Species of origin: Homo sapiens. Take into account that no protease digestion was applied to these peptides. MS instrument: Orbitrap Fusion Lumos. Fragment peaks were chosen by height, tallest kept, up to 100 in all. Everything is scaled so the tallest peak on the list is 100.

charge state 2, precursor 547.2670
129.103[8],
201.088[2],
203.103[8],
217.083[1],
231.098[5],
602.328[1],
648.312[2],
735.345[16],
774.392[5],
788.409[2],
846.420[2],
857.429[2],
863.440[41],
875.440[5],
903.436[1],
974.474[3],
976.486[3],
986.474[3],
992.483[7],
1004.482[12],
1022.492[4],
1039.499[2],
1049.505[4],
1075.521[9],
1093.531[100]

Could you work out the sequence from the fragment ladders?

Neutral precursor mass: 1092.519 Da, from m/z 547.2670 at charge 2+.

The y series is read from the C-terminus and starts from water plus a proton (19.018):
y ion 648.312: +629.294 = an unread stretch
y ion 735.345: +87.033 = S
y ion 863.440: +128.095 = K
y ion 992.483: +129.043 = E
Whole peptide (MH+) minus the last y ion: 101.04 = T

Beginning at a proton (1.007), read the b ions from the N-terminus:
b2 231.098: +230.091 = a gap, perhaps E + T, or M + V
b ion 602.328: +371.230 = an unread stretch
b ion 788.409: +186.081 = W
b ion 875.440: +87.031 = S
b ion 1004.482: +129.042 = E
The gap from the last b ion to the whole peptide (MH+, less water) is 71.03, which corresponds to A

Across the two ladders, b 602.328 to the complement of y 648.312: 156.11 = R

The spectrum is assigned to TEKSRWSEA, calculated mass 1092.520 Da.

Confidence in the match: 99%
Labelled peaks: 201.088 -> y2-18; 203.103 -> a2; 217.083 -> int(SE); 231.098 -> b2; 602.328 -> b5; 648.312 -> y5; 735.345 -> y6; 788.409 -> b6; 846.420 -> y7-17; 857.429 -> b7-18; 863.440 -> y7; 875.440 -> b7; 974.474 -> y8-18; 976.486 -> a8; 986.474 -> b8-18; 992.483 -> y8; 1004.482 -> b8; 1093.531 -> precursor